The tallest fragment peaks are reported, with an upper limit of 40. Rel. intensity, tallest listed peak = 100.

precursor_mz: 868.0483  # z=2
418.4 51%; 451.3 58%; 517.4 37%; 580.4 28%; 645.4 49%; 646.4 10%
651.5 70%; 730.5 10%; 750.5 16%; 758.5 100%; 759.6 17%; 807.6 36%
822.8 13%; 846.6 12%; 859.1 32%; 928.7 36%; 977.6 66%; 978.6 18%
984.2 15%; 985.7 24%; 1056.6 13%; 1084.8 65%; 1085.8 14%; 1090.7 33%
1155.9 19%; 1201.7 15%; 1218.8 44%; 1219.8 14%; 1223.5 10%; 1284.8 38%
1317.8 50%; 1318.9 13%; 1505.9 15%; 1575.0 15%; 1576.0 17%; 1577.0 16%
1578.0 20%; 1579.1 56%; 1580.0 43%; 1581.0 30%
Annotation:
451.3  y1
580.4  y2
651.5  y3
750.5  y4
807.6  y5
977.6  y7
1090.7  y8
1218.8  y9
1317.8  y10
418.4  b1
517.4  b2
645.4  b3
758.5  b4
928.7  b6
985.7  b7
1084.8  b8
1155.9  b9
1284.8  b10
846.6  y6-H2O
1201.7  y9-NH3
730.5  a4
859.1  prec-H2O++
646.4  b3 isotope
759.6  b4 isotope
978.6  y7 isotope
1085.8  b8 isotope
1219.8  y9 isotope
1318.9  y10 isotope
Putative peptide: [+304.2071]-LVQLLGGVAEK[+304.2071]
Confidence in the match: firm, 99%
Mods: a TMTpro tag on the N-terminus and a TMTpro tag on K11
Molecular formula: C67[13C]14H141N15[15N]4O21
Calculated mass: 1734.0901 Da
Matched intensity: 79%
Bond coverage: 9 of 10
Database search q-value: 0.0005
Protein: Phosphatidylinositol 4-phosphate 3-kinase C2 domain-containing subunit alpha (PIK3C2A, O00443)
Residues: 1052-1062
Protein's organism: Homo sapiens
Precursor neutral mass: 1734.082 Da

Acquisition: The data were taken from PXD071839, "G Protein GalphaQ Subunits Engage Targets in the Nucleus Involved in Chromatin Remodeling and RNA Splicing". Sample origin: Homo sapiens. Conditions of this sample: strain: HEK293A; material: cells; extract: streptavidin pulldown of biotinylated proteins; multiplexed conditions: Galphaq(Q209L)-TurboID, Galphaq(wild type)-TurboID, TurboID-CaaX control. Digestion enzyme: trypsin. Fragment spectra were generated by CID and measured on Orbitrap Fusion. Fragment masses are of low resolution, good to about 0.5 m/z.